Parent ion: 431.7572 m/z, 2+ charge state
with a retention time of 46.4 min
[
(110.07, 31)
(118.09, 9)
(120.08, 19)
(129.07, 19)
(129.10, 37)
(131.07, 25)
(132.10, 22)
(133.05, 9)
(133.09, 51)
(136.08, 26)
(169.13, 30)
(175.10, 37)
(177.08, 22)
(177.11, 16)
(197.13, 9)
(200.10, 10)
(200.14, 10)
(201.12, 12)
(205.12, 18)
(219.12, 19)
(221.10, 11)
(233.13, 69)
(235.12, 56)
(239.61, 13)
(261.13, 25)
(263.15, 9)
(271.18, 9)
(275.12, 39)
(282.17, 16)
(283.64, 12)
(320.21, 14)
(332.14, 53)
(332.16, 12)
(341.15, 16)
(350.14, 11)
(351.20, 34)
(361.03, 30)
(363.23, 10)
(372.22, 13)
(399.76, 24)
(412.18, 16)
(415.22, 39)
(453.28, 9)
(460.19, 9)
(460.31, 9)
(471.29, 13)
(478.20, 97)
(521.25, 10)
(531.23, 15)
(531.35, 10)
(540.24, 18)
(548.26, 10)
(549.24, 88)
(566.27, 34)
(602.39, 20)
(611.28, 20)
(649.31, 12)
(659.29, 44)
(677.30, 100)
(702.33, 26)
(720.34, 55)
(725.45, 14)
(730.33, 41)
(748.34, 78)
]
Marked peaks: 132.10 -> y1; 460.31 -> y4; 531.35 -> y5; 602.39 -> y6; 261.13 -> b2; 332.16 -> b3; 197.13 -> b2-CH4SO; 233.13 -> a2; 399.76 -> precursor-CH4SO^2+
Peptide call: M(ox)LAAKTVL
Probability: 0.90
Next best: none close
Mods: oxidation on M1
Calculated mass: 861.4994 Da
Explained intensity: 12%
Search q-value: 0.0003
Source protein: Nucleolar protein 58 (NOP58, Q9Y2X3)
Location: 361-368
Species: Homo sapiens
Measured neutral mass: 861.500 Da
Order taken from the database: M1-L2, K5-V7

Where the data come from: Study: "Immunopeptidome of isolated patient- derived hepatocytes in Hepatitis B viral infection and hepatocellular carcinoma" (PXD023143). organism=Homo sapiens. Conditions of this sample: extract: HLA-I bound peptides (immunoprecipitation). No protease was used to prepare these peptides. Instrument: Orbitrap Fusion Lumos (fragmentation by HCD).